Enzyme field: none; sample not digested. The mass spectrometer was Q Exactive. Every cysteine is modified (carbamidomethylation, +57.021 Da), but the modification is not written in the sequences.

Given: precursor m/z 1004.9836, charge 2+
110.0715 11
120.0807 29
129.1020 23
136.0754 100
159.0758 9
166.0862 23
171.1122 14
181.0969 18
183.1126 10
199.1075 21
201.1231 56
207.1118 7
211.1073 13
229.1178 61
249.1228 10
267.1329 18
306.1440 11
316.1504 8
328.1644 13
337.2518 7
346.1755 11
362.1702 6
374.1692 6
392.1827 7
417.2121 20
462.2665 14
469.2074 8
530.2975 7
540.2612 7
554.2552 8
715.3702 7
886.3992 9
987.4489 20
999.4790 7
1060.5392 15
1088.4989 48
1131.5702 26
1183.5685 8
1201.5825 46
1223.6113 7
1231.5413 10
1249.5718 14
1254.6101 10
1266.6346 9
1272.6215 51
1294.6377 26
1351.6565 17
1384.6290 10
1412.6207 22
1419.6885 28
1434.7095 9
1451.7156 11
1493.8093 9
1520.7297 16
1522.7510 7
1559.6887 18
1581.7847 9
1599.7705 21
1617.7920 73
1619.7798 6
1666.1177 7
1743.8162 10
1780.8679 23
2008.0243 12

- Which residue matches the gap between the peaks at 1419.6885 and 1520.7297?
  The gap comes to 101.0412. The residue that fits is threonine (T), residue mass 101.0477.

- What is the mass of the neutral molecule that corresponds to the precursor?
  In daltons, 2007.953, from (m/z − 1.00728) × 2.

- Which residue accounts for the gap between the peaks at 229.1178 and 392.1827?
  Observed 163.0649, residue mass 163.0633, matched to tyrosine (Y).

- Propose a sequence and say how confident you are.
  * EVYPTFALTTRGDAYGTF	99%

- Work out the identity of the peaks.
    120.0807 imm(F)
  136.0754 imm(Y)
  159.0758 internal-GT
  166.0862 y1
  171.1122 internal-PT-CO
  181.0969 internal-PT-H2O
  199.1075 internal-PT
  201.1231 a2
  211.1073 b2-H2O
  229.1178 b2
  249.1228 y2-H2O
  267.1329 y2
  306.1440 y3-H2O
  328.1644 internal-PTF-H2O
  346.1755 internal-PTF
  362.1702 internal-YPT
  374.1692 b3-H2O
  392.1827 b3
  417.2121 internal-PTFA
  469.2074 y4-H2O
  530.2975 internal-PTFAL
  886.3992 y8
  987.4489 y9
  1088.4989 y10
  1183.5685 y11-H2O
  1201.5825 y11
  1254.6101 y12-H2O
  1272.6215 y12
  1419.6885 y13
  1451.7156 b13
  1520.7297 y14
  1522.7510 b14
  1599.7705 y15-H2O
  1617.7920 y15

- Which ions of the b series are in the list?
  b2, b3, b13 and b14.

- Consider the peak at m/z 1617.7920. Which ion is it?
  m/z 1617.7920 is labelled y15, which refers to the last 15 residues (PTFALTTRGDAYGTF), charge 1+.